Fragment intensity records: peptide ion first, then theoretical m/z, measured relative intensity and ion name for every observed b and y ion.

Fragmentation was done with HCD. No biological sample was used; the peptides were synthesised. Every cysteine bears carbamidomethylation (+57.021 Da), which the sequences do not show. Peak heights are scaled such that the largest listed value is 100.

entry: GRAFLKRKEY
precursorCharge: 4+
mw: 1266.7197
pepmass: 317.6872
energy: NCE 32
productMz: [182.081, 214.130, 285.167, 362.211, 404.240, 418.753, 432.235, 439.219, 545.319, 595.320, 723.415, 836.499]
rel_int: [22.0, 100.0, 70.6, 10.9, 53.3, 17.4, 52.9, 3.5, 4.3, 20.4, 34.3, 5.6]
label: ["y1", "b2", "b3", "y5 2+", "y9 3+", "y6 2+", "b4", "y3", "b5", "y4", "y5", "y6"]

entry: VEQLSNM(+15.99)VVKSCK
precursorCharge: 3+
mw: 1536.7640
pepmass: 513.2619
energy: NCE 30
productMz: [147.113, 229.118, 307.143, 311.173, 357.177, 394.175, 434.225, 491.246, 522.270, 534.762, 591.305, 621.339, 655.334, 671.336, 719.855, 867.443, 981.486, 1068.518, 1181.602]
rel_int: [12.1, 66.0, 12.8, 1.8, 21.9, 38.0, 11.1, 25.7, 33.5, 100.0, 81.5, 29.8, 48.0, 2.1, 31.2, 7.3, 6.7, 22.2, 5.9]
label: ["y1", "b2", "y2", "y5 2+", "b3", "y3", "y7 2+", "y8 2+", "y4", "y9 2+", "y10 2+", "y5", "y11 2+", "b6", "y12 2+", "y7", "y8", "y9", "y10"]

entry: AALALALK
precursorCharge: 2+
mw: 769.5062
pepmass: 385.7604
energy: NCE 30
productMz: [143.081, 147.113, 256.166, 260.197, 314.723, 327.203, 331.234, 444.318, 515.355, 628.439, 699.476]
rel_int: [42.4, 31.0, 33.8, 25.5, 13.3, 6.4, 16.7, 38.3, 76.5, 100.0, 22.0]
label: ["b2", "y1", "b3", "y2", "y6 2+", "b4", "y3", "y4", "y5", "y6", "y7"]

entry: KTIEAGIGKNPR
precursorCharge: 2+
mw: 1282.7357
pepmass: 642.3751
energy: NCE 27
productMz: [230.150, 272.172, 527.804, 571.331, 578.328, 684.415, 713.419, 741.437, 812.474, 941.516, 1054.600, 1155.648]
rel_int: [24.2, 30.2, 39.0, 52.4, 100.0, 28.3, 28.1, 98.4, 94.2, 87.8, 70.3, 47.1]
label: ["b2", "y2", "y10 2+", "y5", "y11 2+", "y6", "b7", "y7", "y8", "y9", "y10", "y11"]

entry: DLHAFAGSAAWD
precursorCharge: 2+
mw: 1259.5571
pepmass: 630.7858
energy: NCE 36
productMz: [134.045, 229.118, 320.124, 366.177, 437.214, 584.283, 655.320, 712.341, 799.373, 870.410, 941.448]
rel_int: [12.6, 17.7, 49.6, 100.0, 98.1, 85.4, 47.9, 29.2, 34.7, 31.4, 46.5]
label: ["y1", "b2", "y2", "b3", "b4", "b5", "b6", "b7", "b8", "b9", "b10"]

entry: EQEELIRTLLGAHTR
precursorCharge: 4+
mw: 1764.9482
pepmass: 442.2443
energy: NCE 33
productMz: [175.119, 207.116, 242.635, 258.108, 271.146, 276.167, 327.688, 342.205, 379.900, 413.226, 417.595, 460.609, 484.263, 500.259, 512.804, 541.284, 569.346, 625.888, 654.368, 690.410, 868.500]
rel_int: [12.0, 29.3, 9.4, 2.0, 15.7, 18.3, 15.9, 11.2, 23.2, 28.1, 21.1, 5.2, 11.5, 2.1, 22.0, 100.0, 30.8, 35.3, 33.9, 15.0, 3.5]
label: ["y1", "y3 2+", "y4 2+", "b2", "y5 2+", "y2", "y6 2+", "y9 3+", "y10 3+", "y3", "y11 3+", "y12 3+", "y4", "b8 2+", "y9 2+", "y5", "y10 2+", "y11 2+", "y6", "y12 2+", "y8"]